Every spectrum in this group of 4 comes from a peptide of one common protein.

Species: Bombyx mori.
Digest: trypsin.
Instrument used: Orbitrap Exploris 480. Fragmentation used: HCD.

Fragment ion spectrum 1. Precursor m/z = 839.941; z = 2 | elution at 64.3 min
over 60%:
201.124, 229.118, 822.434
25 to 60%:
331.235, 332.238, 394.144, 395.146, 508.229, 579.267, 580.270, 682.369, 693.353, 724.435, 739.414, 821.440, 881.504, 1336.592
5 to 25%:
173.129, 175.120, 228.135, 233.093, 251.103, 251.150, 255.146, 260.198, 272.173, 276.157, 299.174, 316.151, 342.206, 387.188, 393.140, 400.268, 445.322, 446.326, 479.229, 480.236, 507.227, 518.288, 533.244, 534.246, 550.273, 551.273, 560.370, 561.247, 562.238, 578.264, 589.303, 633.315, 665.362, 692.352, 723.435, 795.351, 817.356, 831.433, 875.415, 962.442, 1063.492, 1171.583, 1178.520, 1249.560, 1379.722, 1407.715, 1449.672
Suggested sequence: SLDYYRPIYHVPR
Confidence: 0.99
Interpreted peaks: 173.13 (a2); 175.12 (y1); 201.12 (b2); 255.15 (y2-17); 272.17 (y2); 316.15 (b3); 682.37 (y10^2+); 831.43 (parent-17^2+); 881.50 (y7); 1171.58 (b9); 1379.72 (a11); 1407.72 (b11)

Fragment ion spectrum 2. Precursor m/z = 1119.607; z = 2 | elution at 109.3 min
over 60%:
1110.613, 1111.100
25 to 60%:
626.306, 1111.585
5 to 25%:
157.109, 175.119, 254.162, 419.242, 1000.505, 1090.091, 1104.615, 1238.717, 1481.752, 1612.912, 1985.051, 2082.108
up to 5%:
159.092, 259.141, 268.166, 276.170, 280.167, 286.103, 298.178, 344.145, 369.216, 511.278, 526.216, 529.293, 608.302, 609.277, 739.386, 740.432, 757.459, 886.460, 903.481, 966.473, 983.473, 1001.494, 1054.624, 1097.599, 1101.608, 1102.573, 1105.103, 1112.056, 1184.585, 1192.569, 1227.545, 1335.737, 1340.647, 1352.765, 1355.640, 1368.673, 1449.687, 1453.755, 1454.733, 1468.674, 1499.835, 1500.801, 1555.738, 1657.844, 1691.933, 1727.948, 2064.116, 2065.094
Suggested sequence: RPWADIFNPSPSLPISAITR
Confidence: 0.99
Interpreted peaks: 157.11 (y1-18); 159.09 (imm W); 175.12 (y1); 254.16 (b2); 259.14 (y2-17); 276.17 (y2); 280.17 (internal-PSL-18); 298.18 (internal-PSL); 369.22 (internal-PISA); 511.28 (b4); 608.30 (b5-18); 609.28 (b5-17); 626.31 (b5); 739.39 (b6); 740.43 (y7-17); 757.46 (y7); 886.46 (b7); 983.47 (b8-17); 1000.51 (b8); 1054.62 (y10); 1110.61 (parent-18^2+); 1111.10 (parent-17^2+); 1184.59 (b10); 1238.72 (y12); 1335.74 (y13-17); 1352.77 (y13); 1368.67 (b12); 1453.76 (a13); 1481.75 (b13); 1499.84 (y14); 1612.91 (y15); 1727.95 (y16); 1985.05 (y18); 2064.12 (b19); 2065.09 (y19-17); 2082.11 (y19)

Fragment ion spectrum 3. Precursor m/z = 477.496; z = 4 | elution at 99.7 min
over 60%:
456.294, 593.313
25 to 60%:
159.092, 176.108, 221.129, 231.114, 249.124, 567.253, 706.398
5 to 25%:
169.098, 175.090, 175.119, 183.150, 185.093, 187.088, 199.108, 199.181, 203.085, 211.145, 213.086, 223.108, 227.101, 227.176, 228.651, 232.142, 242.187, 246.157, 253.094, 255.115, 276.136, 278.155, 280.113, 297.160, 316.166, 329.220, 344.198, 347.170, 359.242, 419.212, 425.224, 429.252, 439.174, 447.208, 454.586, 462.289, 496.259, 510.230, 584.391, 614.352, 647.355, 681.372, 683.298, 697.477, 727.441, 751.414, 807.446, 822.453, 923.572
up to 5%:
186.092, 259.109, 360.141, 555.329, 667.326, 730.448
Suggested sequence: DPFWHDWPELKPIAR
Confidence: 0.99
Interpreted peaks: 159.09 (imm W); 175.12 (y1); 185.09 (a2); 213.09 (b2); 228.65 (y4^2+); 246.16 (y2); 359.24 (y3); 439.17 (internal-WHD); 454.59 (y11^3+); 456.29 (y4); 462.29 (y8^2+); 555.33 (y9^2+); 584.39 (y5); 681.37 (y11^2+); 683.30 (b5); 697.48 (y6); 923.57 (y8)

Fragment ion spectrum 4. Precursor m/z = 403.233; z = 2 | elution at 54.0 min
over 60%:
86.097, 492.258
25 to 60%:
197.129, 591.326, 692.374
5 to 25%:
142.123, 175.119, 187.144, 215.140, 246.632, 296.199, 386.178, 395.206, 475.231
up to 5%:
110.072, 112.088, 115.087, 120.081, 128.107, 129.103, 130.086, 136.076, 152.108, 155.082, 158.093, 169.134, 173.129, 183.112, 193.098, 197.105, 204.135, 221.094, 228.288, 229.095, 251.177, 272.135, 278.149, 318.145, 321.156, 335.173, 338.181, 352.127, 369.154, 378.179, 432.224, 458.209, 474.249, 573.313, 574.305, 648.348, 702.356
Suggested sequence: ITVPGYR
Confidence: 0.99
Interpreted peaks: 86.10 (imm L/I); 112.09 (imm R-17); 136.08 (imm Y); 155.08 (internal-PG); 158.09 (y1-17); 175.12 (y1); 187.14 (a2); 193.10 (internal-GY-28); 197.13 (b2-18); 215.14 (b2); 221.09 (internal-GY); 246.63 (y4^2+); 296.20 (b3-18); 318.15 (internal-PGY); 321.16 (y2-17); 338.18 (y2); 378.18 (y3-17); 395.21 (y3); 474.25 (y4-18); 475.23 (y4-17); 492.26 (y4); 574.31 (y5-17); 591.33 (y5); 692.37 (y6)

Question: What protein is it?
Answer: Myofilin variant A (778476, A0A8R2C704).

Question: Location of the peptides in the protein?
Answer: ITVPGYR (73-79), SLDYYRPIYHVPR (103-115), RPWADIFNPSPSLPISAITR (258-277), DPFWHDWPELKPIAR (278-292).

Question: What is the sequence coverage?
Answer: Of the 345 residues in the protein, the peptides cover 55, or 16%.